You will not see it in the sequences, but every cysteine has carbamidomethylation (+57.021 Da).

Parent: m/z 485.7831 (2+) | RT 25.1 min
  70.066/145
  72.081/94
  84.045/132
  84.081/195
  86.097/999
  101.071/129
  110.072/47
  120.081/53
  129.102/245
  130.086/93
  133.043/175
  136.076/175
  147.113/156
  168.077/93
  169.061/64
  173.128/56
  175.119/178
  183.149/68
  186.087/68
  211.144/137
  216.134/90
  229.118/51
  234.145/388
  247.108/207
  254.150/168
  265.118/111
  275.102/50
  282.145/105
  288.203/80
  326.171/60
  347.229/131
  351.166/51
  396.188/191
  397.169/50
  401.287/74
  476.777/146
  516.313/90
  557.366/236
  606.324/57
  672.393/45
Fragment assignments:
147.11 y1
234.15 y2
347.23 y3
557.37 y5
672.39 y6
186.09 b2
129.10 y1-H2O
130.09 y1-NH3
216.13 y2-H2O
168.08 b2-H2O
169.06 b2-NH3
282.15 b3-NH3
396.19 b4-H2O
397.17 b4-NH3
606.32 b6-H2O
101.07 a1
476.78 precursor-H2O++
183.15 internal-PL-CO
211.14 internal-PL
229.12 internal-ID
326.17 internal-IDP
70.07 P immonium
84.05 Q-NH3 immonium
84.08 K-NH3 immonium
86.10 L/I immonium
Plausible peptides:
1. QGIDPLISK, secure
Mass error: +2.2 ppm; Matched intensity: 72%; Backbone bonds with an ion: 6 of 8; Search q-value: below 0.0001; From protein: Nucleotide-binding protein VSAL_I1728 (VSAL_I1728, B6EN03); Taxon: Aliivibrio salmonicida; Order not shown by the fragments: Q1-G2, P5-L6

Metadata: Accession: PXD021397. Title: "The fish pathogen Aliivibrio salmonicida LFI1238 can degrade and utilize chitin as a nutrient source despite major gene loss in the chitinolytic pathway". The sample is from Aliivibrio salmonicida LFI1238. Digestion of the proteins employed trypsin. For these measurements the instrument was Q Exactive and fragmentation was done by HCD.